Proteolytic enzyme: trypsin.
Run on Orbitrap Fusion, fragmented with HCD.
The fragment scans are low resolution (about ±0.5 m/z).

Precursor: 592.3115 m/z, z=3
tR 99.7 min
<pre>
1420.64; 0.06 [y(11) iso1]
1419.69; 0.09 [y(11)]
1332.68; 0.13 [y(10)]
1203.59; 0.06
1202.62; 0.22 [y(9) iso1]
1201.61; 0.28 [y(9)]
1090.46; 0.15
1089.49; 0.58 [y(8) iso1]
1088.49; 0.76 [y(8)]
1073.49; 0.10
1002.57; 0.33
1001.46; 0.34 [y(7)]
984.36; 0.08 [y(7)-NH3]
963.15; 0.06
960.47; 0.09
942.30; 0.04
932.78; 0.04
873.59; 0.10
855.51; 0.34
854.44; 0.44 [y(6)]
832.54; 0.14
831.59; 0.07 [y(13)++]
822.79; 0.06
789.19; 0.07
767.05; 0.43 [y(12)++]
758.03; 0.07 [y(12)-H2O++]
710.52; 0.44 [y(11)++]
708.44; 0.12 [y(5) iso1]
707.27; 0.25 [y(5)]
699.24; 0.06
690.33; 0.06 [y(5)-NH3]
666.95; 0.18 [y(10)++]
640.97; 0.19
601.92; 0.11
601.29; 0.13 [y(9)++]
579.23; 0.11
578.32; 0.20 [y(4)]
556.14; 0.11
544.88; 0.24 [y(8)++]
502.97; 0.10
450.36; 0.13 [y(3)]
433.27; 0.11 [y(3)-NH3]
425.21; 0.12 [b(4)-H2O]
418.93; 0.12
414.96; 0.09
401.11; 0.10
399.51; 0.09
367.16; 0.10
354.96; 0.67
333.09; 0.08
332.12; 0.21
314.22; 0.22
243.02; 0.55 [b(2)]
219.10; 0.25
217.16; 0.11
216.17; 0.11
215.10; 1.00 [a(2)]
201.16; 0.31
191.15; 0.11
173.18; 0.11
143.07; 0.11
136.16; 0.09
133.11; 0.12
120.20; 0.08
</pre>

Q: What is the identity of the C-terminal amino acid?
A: Lysine, written K.

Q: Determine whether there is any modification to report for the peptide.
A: The answer is no.

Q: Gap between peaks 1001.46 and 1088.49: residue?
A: Observed difference: 87.03. Matching residue: serine (S). Residue mass: 87.03.

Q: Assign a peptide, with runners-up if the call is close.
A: LELSMLSFFEQFRK
P(correct): 0.99

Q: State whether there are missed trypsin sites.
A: Total missed: 1 (after R13).